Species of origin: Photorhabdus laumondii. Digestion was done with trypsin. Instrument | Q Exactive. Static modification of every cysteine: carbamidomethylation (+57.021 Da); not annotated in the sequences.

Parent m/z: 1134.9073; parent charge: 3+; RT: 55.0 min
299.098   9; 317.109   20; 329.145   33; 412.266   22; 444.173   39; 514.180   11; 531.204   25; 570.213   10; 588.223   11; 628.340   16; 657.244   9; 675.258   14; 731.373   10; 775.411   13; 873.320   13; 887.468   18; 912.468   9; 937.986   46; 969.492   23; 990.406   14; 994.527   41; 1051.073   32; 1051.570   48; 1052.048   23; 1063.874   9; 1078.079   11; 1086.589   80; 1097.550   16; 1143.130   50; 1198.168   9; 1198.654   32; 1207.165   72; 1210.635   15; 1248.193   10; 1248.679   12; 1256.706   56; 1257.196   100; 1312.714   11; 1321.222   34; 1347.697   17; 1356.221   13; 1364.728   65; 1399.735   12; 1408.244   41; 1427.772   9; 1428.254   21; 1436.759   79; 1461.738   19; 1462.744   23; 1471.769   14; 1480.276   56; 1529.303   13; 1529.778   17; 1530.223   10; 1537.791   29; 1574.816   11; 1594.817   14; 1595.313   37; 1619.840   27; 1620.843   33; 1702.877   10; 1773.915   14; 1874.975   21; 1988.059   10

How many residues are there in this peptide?
Peptide length = 31 residues.

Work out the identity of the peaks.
{"299.098": "internal NDS-H2O", "317.109": "internal NDS", "329.145": "b3", "412.266": "y3", "444.173": "b4", "514.180": "b5-NH3", "531.204": "b5", "570.213": "b6-H2O", "588.223": "b6", "628.340": "y5", "657.244": "b7-H2O", "675.258": "b7", "731.373": "y12^2", "775.411": "y6", "873.320": "b9-H2O", "887.468": "y15^2", "912.468": "y7", "937.986": "y16^2", "969.492": "y8", "990.406": "b10", "994.527": "y17^2", "1051.073": "y18^2", "1051.570": "y18^2 M+1", "1078.079": "y19-NH3^2", "1086.589": "y19^2", "1097.550": "y9", "1143.130": "y20^2", "1198.168": "y21-H2O^2", "1198.654": "y21-NH3^2", "1207.165": "y21^2", "1210.635": "y10", "1248.193": "y22-NH3^2", "1248.679": "y22-NH3^2 M+1", "1256.706": "y22^2", "1257.196": "y22^2 M+1", "1312.714": "y23-NH3^2", "1321.222": "y23^2", "1347.697": "y11", "1356.221": "y24-NH3^2", "1364.728": "y24^2", "1399.735": "y25-NH3^2", "1408.244": "y25^2", "1427.772": "y26-H2O^2", "1428.254": "y26-NH3^2", "1436.759": "y26^2", "1461.738": "y12", "1462.744": "y12 M+1", "1471.769": "y27-NH3^2", "1480.276": "y27^2", "1537.791": "y28^2", "1574.816": "y13", "1594.817": "y29^2", "1595.313": "y29^2 M+1", "1702.877": "y14", "1773.915": "y15", "1874.975": "y16", "1988.059": "y17"}

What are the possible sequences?
DVNDSGSSEVQIALLTAQINHLQGHFSEHKK (confident)

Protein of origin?
Small ribosomal subunit protein uS15 (rpsO, Q7MYY9), residues 18 to 48.

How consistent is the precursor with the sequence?
That is an error of +1.1 ppm, since the calculated m/z is 1134.9061.